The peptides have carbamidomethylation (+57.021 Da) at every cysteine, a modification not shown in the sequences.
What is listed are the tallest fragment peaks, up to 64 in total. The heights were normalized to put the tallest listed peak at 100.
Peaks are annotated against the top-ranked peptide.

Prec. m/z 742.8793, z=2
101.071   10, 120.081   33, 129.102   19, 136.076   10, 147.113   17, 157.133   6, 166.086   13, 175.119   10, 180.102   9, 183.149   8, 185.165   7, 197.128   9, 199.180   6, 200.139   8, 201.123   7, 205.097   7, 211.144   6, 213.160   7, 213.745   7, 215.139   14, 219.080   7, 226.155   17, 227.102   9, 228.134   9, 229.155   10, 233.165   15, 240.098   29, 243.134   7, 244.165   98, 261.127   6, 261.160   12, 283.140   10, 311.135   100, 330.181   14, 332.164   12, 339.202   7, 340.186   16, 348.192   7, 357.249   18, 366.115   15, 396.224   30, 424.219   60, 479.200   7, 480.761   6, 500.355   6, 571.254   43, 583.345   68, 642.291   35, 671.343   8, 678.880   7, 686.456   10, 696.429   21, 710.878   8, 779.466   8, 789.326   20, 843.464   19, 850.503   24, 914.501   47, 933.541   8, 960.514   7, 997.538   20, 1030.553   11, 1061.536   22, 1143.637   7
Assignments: 147.113 -> y1 +K; 244.165 -> y2 +P; 357.249 -> y3 +L; 583.345 -> y5 +PE; 696.429 -> y6 +L; 843.464 -> y7 +M(ox); 914.501 -> y8 +A; 1061.536 -> y9 +M(ox); 240.098 -> b2 +(pyro)-QQ; 311.135 -> b3 +A; 424.219 -> b4 +L; 571.254 -> b5 +M(ox); 642.291 -> b6 +A; 789.326 -> b7 +M(ox); 129.102 -> y1-18; 226.155 -> y2-18; 779.466 -> y7-64; 850.503 -> y8-64; 997.538 -> y9-64; 283.140 -> a3; 396.224 -> a4; 710.878 -> parent-64(2+); 183.149 -> int(LP-28); 211.144 -> int(LP); 215.139 -> int(EL-28); 219.080 -> int(M(ox)A); 227.102 -> int(PE); 243.134 -> int(EL); 261.127 -> int(LM(ox)); 332.164 -> int(ALM(ox)); 340.186 -> int(LPE); 366.115 -> int(M(ox)AM(ox)); 479.200 -> int(LM(ox)AM(ox)); 101.071 -> immonium Q
Interpretation: (pyro)-QQALM(ox)AM(ox)LPELPK, probability 0.99
Mods: cyclisation to pyroglutamate on the N-terminus, oxidation on M5 and oxidation on M7; Theoretical neutral mass: 1483.7415 Da; Share of listed intensity explained: 75%; Bond coverage: 10 of 12; Neutral mass: 1483.744 Da

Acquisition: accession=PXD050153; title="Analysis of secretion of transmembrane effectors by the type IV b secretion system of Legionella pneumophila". Species sampled: Legionella pneumophila. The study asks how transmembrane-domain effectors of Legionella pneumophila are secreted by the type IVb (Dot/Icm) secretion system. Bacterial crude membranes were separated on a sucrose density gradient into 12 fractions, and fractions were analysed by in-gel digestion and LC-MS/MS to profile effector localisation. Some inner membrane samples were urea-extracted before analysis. Sucrose gradient membrane fractionation into 12 fractions, optional 8 M urea extraction, SDS-PAGE, in-gel trypsin/chymotrypsin digestion; Easy-nLC 1200 reversed phase 57 or 87 min gradient, Q Exactive HF data-dependent HCD. Digestion protease: trypsin. Fragmented by HCD.